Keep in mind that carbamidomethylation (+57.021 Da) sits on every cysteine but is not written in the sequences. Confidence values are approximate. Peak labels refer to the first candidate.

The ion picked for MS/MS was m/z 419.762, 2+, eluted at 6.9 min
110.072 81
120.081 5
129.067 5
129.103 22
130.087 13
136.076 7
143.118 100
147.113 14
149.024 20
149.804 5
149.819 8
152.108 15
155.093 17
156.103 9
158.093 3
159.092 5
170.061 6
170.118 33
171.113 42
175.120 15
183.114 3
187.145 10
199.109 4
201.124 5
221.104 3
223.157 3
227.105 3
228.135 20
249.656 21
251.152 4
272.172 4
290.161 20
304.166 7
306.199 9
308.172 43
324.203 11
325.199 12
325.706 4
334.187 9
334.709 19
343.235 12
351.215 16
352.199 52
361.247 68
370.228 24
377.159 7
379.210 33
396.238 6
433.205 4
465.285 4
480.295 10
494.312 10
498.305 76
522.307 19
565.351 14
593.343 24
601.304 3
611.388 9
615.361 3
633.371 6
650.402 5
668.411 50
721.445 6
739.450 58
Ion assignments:
imm H	110.072
int AG	129.067
y1-H2O	129.103
y1-NH3	130.087
a2	143.118
y1	147.113
b2	171.113
int IH-CO	223.157
b3	228.135
int IH	251.152
y4++	306.199
int GIH	308.172
int HK[+86.0368]-CO	324.203
y5++	334.709
y2-H2O	343.235
int HK[+86.0368]	352.199
y2	361.247
y6++	370.228
int AGIH	379.210
int IHK[+86.0368]	465.285
y3-H2O	480.295
y3	498.305
int GIHK[+86.0368]	522.307
y4	611.388
y5	668.411
y6	739.450
Best hit: VAGIHK[+86.0368]K [90%]
Modified residues: hydroxyisobutyrylation on K6
Molecular formula: C38H67N11O10
Intensity explained: 69%
Neutral mass: 837.509 Da

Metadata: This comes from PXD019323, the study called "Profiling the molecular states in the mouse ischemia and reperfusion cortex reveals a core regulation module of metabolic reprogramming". Sample source (organism): Mus musculus. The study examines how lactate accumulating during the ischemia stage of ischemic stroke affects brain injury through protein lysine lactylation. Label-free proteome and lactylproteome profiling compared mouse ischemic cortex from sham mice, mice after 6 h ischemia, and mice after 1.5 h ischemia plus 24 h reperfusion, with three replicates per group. Brain tissue lysed in 8 M urea, reduced, alkylated, trypsin digested; lactylpeptides enriched with pan anti-lactyllysine antibody beads; nanoLC (EASY-nLC 1000, 15 cm C18) on Q Exactive Plus, DDA top 12. Digestion was done with trypsin. These are HCD spectra acquired on Q Exactive Plus.